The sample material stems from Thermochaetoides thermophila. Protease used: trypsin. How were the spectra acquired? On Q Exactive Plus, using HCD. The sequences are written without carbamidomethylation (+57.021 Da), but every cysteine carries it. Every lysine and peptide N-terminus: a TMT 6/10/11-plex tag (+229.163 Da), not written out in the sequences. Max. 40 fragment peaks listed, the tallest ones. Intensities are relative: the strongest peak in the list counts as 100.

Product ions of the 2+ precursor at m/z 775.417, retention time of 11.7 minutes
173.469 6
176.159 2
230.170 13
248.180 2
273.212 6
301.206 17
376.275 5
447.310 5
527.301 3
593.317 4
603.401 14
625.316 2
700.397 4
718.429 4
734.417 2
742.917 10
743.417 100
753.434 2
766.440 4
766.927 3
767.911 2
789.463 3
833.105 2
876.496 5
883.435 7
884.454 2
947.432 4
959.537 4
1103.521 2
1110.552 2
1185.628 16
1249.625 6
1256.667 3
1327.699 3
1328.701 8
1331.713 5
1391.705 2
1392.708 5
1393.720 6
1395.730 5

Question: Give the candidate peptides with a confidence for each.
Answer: APEM(+15.99)SADGVAK
Posterior probability: 0.99

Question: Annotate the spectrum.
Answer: y1 = 376.275; y2 = 447.310; y4 = 603.401; y5 = 718.429; y6 = 789.463; y7 = 876.496; y10 = 1249.625; y10^2 = 625.316; b1 = 301.206; b3 = 527.301; b7 = 947.432; b9 = 1103.521; y8-64 = 959.537; y10-64 = 1185.628; y10-64^2 = 593.317; b7-64 = 883.435; a1 = 273.212; p-64^2 = 743.417; tag ion = 230.170

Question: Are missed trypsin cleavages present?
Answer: None.

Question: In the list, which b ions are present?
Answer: b1, b3, b7 and b9.

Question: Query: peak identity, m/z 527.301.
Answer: The signal at m/z 527.301 corresponds to b3, namely the first 3 residues (APE), charge 1+.